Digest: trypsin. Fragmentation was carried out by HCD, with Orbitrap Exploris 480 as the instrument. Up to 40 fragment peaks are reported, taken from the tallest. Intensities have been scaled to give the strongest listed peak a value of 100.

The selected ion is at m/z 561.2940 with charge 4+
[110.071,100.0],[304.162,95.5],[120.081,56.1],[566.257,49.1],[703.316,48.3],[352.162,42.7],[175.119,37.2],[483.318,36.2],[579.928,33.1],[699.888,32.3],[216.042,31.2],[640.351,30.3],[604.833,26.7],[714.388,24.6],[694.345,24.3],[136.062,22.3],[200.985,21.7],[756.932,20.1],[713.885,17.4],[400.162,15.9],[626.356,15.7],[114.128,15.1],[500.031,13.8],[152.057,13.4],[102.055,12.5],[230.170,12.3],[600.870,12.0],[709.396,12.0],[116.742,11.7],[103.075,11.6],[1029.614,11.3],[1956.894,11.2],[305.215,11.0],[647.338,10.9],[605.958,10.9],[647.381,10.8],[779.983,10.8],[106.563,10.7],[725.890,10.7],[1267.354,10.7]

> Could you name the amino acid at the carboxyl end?
Arginine [R].

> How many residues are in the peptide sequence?
12 residues in total.

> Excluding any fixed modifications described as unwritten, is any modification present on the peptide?
Yes, it has a TMTpro tag on the N-terminus, a TMTpro tag on K2 and phosphorylation on Y4.

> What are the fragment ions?
- 110.071: Imm-H
- 304.162: y2
- 120.081: Imm-F
- 566.257: y4
- 703.316: y5
- 352.162: y5++
- 175.119: y1
- 483.318: b3++
- 216.042: Imm-Y(ph)
- 640.351: b5++
- 604.833: b4++
- 714.388: b6++ 13C
- 713.885: b6++
- 400.162: internal-HFD
- 102.055: Imm-E
- 305.215: cleaved tag

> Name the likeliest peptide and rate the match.
  [TMTpro]-LK[TMTpro]DY[Phospho]AFIHFDER (confidence 99%)